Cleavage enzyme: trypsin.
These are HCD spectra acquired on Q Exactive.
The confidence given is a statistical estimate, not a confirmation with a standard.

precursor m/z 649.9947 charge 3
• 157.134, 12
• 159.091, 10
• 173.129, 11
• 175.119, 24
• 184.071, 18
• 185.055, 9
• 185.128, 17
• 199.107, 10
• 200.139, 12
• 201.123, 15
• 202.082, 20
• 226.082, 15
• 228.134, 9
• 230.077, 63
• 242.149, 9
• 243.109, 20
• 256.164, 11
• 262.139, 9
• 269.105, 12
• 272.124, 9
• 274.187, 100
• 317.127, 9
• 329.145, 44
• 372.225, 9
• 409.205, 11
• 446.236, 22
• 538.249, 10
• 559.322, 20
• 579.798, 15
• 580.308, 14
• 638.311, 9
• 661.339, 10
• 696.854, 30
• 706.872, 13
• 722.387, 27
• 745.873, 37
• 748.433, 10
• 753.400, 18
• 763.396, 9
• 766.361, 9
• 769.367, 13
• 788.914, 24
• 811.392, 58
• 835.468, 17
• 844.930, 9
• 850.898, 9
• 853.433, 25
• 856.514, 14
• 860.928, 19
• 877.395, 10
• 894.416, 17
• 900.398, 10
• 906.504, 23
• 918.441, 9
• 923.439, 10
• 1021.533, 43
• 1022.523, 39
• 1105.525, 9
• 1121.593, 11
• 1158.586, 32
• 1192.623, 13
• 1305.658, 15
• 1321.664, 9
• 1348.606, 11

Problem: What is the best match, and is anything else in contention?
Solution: NQEAIAEAVKQLDEFDK
Conf.: 99%
Next best: none close

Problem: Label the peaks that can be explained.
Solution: 262.139 y2, 409.205 y3, 538.249 y4, 766.361 y6, 894.416 y7, 1022.523 y8, 1121.593 y9, 1192.623 y10, 1321.664 y11, 661.339 y11^2, 696.854 y12^2, 753.400 y13^2, 788.914 y14^2, 853.433 y15^2, 243.109 b2, 877.395 y7-NH3, 844.930 y15-NH3^2, 226.082 b2-NH3, 256.164 int. AIA, 272.124 int. AEA, 329.145 int. QEA